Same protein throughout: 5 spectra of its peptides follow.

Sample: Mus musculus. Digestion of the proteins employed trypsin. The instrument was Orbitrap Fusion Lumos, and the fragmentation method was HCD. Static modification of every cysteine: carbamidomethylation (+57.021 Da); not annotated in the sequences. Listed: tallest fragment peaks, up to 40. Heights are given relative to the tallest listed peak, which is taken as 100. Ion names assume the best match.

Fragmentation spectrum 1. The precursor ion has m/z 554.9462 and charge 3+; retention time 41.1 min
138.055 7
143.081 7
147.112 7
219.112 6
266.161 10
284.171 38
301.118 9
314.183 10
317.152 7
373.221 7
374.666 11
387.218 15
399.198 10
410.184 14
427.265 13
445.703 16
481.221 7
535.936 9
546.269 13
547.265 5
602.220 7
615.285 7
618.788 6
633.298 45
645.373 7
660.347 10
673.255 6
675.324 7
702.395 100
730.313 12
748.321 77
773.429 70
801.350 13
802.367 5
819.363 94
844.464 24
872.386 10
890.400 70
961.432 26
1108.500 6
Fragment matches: 147.112 y1 +K, 284.171 y2 +H, 399.198 y3 +D, 546.269 y4 +F, 633.298 y5 +S, 317.152 y5++, 748.321 y6 +D, 374.666 y6++, 819.363 y7 +A, 410.184 y7++, 890.400 y8 +A, 445.703 y8++, 961.432 y9 +A, 481.221 y9++, 1108.500 y10 +F, 618.788 y12++ +GA, 675.324 y13++ +I, 314.183 b2 +K[GG]A, 427.265 b3 +I, 702.395 b6 +GAF, 773.429 b7 +A, 387.218 b7++, 844.464 b8 +A, 266.161 y2-H2O, 615.285 y5-H2O, 730.313 y6-H2O, 801.350 y7-H2O, 872.386 y8-H2O, 143.081 internal AA, 219.112 internal AF
Rank 1: K[GG]AIGAFAAADSFDHK
Chance of being right: 99%
Not ruled out: none in contention

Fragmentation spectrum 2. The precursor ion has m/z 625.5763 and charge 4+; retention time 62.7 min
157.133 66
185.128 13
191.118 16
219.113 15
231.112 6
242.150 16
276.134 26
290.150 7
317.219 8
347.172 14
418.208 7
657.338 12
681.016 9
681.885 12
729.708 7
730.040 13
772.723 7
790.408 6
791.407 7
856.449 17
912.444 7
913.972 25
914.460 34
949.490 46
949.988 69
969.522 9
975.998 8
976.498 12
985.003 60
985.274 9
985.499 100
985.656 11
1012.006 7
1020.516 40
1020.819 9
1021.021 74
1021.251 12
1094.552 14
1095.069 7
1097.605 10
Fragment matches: 317.219 y3 +GLK, 969.522 y8, 1097.605 y9 +K, 681.885 y11++ +HK, 856.449 y14++ +SFD, 913.972 y15++ +D, 949.490 y16++ +A, 985.003 y17++ +A, 1020.516 y18++ +A, 729.708 y19+++ +F, 185.128 b2 +AI, 242.150 b3 +G, 975.998 y17-H2O++, 976.498 y17-NH3++, 1012.006 y18-NH3++, 157.133 a2, 191.118 internal AF-CO, 219.113 internal AF, 276.134 internal FQ, 290.150 internal AFA, 347.172 internal GAFA, 730.040 y19+++ isotope, 949.988 y16++ isotope, 985.499 y17++ isotope, 1021.021 y18++ isotope
Rank 1: AIGAFAAADSFDHKKFFQMVGLK
Chance of being right: 99%
Not ruled out: none in contention

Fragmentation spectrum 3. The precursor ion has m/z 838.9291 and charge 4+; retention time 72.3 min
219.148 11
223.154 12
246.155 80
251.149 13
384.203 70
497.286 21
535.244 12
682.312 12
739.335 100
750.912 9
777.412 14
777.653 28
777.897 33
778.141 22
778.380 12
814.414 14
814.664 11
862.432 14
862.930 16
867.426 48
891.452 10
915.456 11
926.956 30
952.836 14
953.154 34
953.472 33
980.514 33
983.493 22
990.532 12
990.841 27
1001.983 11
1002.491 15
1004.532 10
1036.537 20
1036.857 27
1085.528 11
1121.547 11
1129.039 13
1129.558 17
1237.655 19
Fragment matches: 246.155 y2 +AR, 535.244 y5 +SSD, 682.312 y6 +F, 739.335 y7 +G, 867.426 y8 +K, 980.514 y9 +L, 1237.655 y12 +GSI, 862.432 y16++, 926.956 y17++ +E, 983.493 y18++ +I, 1085.528 y20++ +GF, 1129.039 y21++ +S, 384.203 b3 +VFH, 497.286 b4 +I, 750.912 b13++, 1001.983 b17++, 1036.537 b28+++, 1121.547 b20-H2O++, 219.148 a2, 223.154 internal HI-CO, 251.149 internal HI, 862.930 y16++ isotope, 1002.491 b17++ isotope
Rank 1: VFHILDKDKSGFIEEDELGSILKGFSSDAR
Chance of being right: 99%
Not ruled out: none in contention

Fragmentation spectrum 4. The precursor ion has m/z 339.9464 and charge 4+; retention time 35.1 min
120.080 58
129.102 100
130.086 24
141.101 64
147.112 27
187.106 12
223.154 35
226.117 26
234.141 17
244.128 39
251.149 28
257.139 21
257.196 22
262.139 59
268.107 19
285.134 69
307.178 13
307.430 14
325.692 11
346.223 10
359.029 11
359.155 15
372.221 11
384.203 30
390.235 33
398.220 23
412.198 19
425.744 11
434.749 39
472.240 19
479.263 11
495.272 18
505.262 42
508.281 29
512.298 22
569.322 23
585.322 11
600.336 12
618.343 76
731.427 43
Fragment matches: 147.112 y1 +K, 262.139 y2 +D, 390.235 y3 +K, 505.262 y4 +D, 618.343 y5 +L, 731.427 y6 +I, 434.749 y7++ +H, 508.281 y8++ +F, 129.102 y1-H2O, 130.086 y1-NH3, 244.128 y2-H2O, 372.221 y3-H2O, 187.106 y3-NH3++, 600.336 y5-H2O, 425.744 y7-H2O++, 223.154 internal HI-CO, 251.149 internal HI, 257.139 internal FH-CO, 285.134 internal FH, 359.155 internal DKD, 384.203 internal VFH, 398.220 internal FHI, 472.240 internal LDKD, 479.263 internal HILD, 120.080 imm. F
Rank 1: K[GG]VFHILDKDK
Chance of being right: 99%
Not ruled out: none in contention

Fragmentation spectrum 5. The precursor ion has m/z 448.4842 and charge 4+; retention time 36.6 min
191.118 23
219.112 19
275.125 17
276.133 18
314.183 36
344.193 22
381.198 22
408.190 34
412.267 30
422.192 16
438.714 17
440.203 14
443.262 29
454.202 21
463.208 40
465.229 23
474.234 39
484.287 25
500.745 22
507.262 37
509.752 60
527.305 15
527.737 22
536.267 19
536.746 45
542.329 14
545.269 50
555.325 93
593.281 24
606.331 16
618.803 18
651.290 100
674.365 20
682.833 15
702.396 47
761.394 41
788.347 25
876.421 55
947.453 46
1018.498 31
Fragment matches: 412.267 y3 +HKK, 674.365 y5 +FD, 761.394 y6 +S, 381.198 y6++, 876.421 y7 +D, 438.714 y7++, 947.453 y8 +A, 474.234 y8++, 1018.498 y9 +A, 509.752 y9++, 545.269 y10++ +A, 618.803 y11++ +F, 682.833 y13++ +GA, 314.183 b2 +K[GG]A, 484.287 b4 +IG, 555.325 b5 +A, 702.396 b6 +F, 465.229 y8-H2O++, 500.745 y9-H2O++, 536.267 y10-H2O++, 507.262 b10-NH3++, 191.118 internal AF-CO, 219.112 internal AF, 276.133 internal GAF
Rank 1: K[GG]AIGAFAAADSFDHKK
Chance of being right: 99%
Not ruled out: none in contention

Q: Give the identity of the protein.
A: Parvalbumin alpha (Pvalb, P32848).

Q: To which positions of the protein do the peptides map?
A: KAIGAFAAADSFDHK (14-28), KAIGAFAAADSFDHKK (14-29), AIGAFAAADSFDHKKFFQMVGLK (15-37), KVFHILDKDK (46-55), VFHILDKDKSGFIEEDELGSILKGFSSDAR (47-76).

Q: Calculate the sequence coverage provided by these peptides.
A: The sequence coverage is 55 of 110 residues, equal to 50%.